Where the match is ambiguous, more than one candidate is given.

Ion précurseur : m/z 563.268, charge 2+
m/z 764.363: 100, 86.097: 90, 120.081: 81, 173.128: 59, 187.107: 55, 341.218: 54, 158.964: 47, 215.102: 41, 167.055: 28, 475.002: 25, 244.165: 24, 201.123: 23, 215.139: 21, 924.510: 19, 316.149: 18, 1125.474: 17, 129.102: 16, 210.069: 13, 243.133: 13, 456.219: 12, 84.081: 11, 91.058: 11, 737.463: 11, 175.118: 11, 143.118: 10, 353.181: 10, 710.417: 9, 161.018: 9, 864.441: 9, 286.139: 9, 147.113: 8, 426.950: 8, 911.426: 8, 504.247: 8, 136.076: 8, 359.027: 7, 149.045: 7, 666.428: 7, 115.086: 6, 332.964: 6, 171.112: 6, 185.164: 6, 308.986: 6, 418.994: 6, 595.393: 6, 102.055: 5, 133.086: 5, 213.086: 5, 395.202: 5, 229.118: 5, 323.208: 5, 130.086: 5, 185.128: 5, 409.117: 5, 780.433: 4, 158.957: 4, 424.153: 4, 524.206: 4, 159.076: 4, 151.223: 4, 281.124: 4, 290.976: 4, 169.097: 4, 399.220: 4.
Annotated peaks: immonium K-NH3 at 84.08, immonium F at 120.08, y1-H2O at 129.10, y1-NH3 at 130.09, immonium Y at 136.08, y1 at 147.11, a2 at 187.11, b2 at 215.10, y2 at 244.17, y3-H2O at 323.21, y3 at 341.22, internal PYM(diox) at 424.15, y7++ at 456.22, y4 at 504.25, y6 at 764.36, y7 at 911.43
Possible identities:
1. DVFPYM(diox)PPK (90%)
Modifications: dioxidation on M6 | Calculated mass: 1124.5212 Da | Bond coverage: 6 of 8

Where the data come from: The sample material stems from Candidatus Nitrosocaldus cavascurensis. Protease: trypsin. Data were collected on Q Exactive HF. These are deconvoluted peaks, so an ion of higher charge, the precursor included, can appear at its 1+ m/z.